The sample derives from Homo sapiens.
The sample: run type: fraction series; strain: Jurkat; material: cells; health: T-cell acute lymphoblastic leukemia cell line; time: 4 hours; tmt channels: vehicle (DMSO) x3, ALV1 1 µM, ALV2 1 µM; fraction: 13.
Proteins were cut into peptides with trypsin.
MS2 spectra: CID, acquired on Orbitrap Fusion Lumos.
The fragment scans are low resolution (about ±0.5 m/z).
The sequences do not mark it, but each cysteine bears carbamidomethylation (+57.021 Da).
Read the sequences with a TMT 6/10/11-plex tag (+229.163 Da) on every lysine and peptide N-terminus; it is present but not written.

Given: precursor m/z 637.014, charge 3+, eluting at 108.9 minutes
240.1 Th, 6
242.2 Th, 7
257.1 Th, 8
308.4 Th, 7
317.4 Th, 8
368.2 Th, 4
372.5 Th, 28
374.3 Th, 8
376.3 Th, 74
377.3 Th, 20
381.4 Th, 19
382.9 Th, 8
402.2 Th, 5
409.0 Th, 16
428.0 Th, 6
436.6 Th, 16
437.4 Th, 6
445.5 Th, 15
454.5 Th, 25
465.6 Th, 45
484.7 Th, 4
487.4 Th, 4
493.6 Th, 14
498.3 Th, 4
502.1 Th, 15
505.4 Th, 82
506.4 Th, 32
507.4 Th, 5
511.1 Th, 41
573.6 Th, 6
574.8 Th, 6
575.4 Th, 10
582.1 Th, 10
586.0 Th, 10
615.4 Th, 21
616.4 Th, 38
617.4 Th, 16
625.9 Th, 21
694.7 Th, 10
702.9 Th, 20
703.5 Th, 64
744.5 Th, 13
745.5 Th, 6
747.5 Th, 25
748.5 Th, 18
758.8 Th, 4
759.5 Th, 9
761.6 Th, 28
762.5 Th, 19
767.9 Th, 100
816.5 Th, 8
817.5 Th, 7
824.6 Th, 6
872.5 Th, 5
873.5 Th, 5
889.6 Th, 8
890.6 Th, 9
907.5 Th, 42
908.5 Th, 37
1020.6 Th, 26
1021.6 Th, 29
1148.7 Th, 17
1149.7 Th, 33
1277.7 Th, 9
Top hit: FEQLCLQQQEK [99%]
PTMs: only the fixed ones
Elemental formula: C78[13C]8H139N19[15N]2O25S
Bonds covered: 7 of 10
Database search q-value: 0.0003
From protein: Microtubule-actin cross-linking factor 1, isoforms 1/2/3/4/5 (MACF1, Q9UPN3)
Organism: Homo sapiens
Residues the ladder does not order: F1-L4
Fragment matches: y1 at 376.3, y2 at 505.4, y3^2+ at 317.4, y4 at 761.6, y4^2+ at 381.4, y5 at 889.6, y7^2+ at 582.1, b4 at 747.5, b4^2+ at 374.3, b5 at 907.5, b5^2+ at 454.5, b6 at 1020.6, b6^2+ at 511.1, b7 at 1148.7, b7^2+ at 574.8, y2-H2O at 487.4, y3-H2O at 615.4, y4-NH3 at 744.5, y5-NH3 at 872.5, y5^2+ or b5-H2O^2+ at 445.5, y6^2+ or b6-H2O^2+ at 502.1, b3-H2O or y3-NH3 at 616.4, b9^2+ or y9^2+ at 702.9, y4-NH3 isotope at 745.5